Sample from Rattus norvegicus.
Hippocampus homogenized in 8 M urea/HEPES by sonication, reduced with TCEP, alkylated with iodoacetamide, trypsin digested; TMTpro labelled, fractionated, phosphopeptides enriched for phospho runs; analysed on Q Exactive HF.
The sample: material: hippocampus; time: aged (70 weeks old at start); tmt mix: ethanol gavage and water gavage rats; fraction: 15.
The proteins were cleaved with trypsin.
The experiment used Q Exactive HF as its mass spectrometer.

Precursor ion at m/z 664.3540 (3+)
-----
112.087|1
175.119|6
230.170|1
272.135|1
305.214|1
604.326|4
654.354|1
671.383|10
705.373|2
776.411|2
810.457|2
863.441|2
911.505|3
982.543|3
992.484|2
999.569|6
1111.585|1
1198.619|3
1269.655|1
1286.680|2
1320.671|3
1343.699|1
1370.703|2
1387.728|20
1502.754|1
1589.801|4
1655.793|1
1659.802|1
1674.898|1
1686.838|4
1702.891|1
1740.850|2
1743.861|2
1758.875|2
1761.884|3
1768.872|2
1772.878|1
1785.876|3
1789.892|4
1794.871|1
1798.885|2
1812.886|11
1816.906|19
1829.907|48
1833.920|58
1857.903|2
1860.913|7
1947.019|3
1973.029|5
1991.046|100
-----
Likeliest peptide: (tmtpro)-PSDTASEATRPATLNR
Match confidence: 0.99
Explained intensity: 50%
Backbone bonds with an ion: 10 of 15
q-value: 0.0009
Order not fixed by the main ion series: P1-S2, A8-R10, P11-T13
Ions assigned:
-----
112.087|1 imm R-NH3
175.119|6 y1+
230.170|1 n/a
272.135|1 y2-NH3+
305.214|1 tag ion
604.326|4 b3+
654.354|1 y6-NH3+
671.383|10 y6+
705.373|2 b4+
776.411|2 b5+
810.457|2 y7-NH3+
863.441|2 b6+
911.505|3 y8-NH3+
982.543|3 y9-NH3+
992.484|2 b7+
999.569|6 y9+
1111.585|1 y10-NH3+
1198.619|3 y11-NH3+
1269.655|1 y12-NH3+
1286.680|2 y12+
1320.671|3 b10+
1343.699|1 n/a
1370.703|2 y13-NH3+
1387.728|20 y13+
1502.754|1 y14+
1589.801|4 b13+
1655.793|1 n/a
1659.802|1 n/a
1674.898|1 a14+
1686.838|4 n/a
1702.891|1 b14+
1740.850|2 n/a
1743.861|2 n/a
1758.875|2 n/a
1761.884|3 n/a
1768.872|2 n/a
1772.878|1 n/a
1785.876|3 n/a
1789.892|4 n/a
1794.871|1 n/a
1798.885|2 n/a
1812.886|11 n/a
1816.906|19 n/a
1829.907|48 n/a
1833.920|58 n/a
1857.903|2 n/a
1860.913|7 n/a
1947.019|3 n/a
1973.029|5 n/a
1991.046|100 parent+
-----